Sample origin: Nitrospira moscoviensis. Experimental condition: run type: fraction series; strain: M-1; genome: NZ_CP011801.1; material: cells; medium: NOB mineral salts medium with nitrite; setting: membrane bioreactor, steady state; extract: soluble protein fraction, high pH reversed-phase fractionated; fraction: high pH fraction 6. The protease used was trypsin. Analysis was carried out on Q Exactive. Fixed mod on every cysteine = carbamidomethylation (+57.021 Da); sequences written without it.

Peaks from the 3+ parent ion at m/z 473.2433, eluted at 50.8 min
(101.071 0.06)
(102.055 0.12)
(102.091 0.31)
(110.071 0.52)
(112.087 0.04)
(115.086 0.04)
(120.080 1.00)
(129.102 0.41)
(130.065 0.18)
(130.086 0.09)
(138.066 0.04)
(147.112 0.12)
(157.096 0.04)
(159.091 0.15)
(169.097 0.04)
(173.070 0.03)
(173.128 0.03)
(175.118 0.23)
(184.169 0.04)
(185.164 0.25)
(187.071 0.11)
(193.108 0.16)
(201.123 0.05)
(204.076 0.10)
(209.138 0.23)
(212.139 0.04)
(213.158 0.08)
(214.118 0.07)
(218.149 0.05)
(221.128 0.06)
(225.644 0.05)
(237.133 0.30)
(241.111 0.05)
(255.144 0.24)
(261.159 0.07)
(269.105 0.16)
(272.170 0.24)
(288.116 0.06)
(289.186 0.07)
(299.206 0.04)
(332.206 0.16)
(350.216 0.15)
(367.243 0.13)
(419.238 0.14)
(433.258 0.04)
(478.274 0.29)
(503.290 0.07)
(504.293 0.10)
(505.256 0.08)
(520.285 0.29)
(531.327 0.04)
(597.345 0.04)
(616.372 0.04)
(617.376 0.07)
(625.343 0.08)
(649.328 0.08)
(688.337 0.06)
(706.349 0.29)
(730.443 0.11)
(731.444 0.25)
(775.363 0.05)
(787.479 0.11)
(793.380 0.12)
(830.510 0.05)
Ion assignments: {"y1 +R": 175.118, "y2 +P": 272.170, "y3 +F": 419.238, "y4 +T": 520.285, "y5 +E": 649.328, "y6 +G": 706.349, "y7 +S": 793.380, "b2 +HV": 237.133, "b3 +L": 350.216, "b4 +Q": 478.274, "b5 +F": 625.343, "y2-17": 255.144, "y6-18": 688.337, "y7-18": 775.363, "b3-18": 332.206, "a2": 209.138, "a5": 597.345, "internal VL-28": 185.164, "internal GE": 187.071, "internal VL": 213.158, "internal GET": 288.116, "Imm-Q": 101.071, "Imm-E": 102.055, "Imm-H": 110.071, "Imm-R-17": 112.087, "Imm-F": 120.080}
Best match: HVLQFSGETFPR
Probability: 0.99
Matched intensity: 59%; Cleavages seen: 10 of 11; Protein match: Putative Fe-S oxidoreductase (NITMOv2_4340, A0A0K2GIF4); Protein's organism: Nitrospira moscoviensis; Observed mass: 1416.708 Da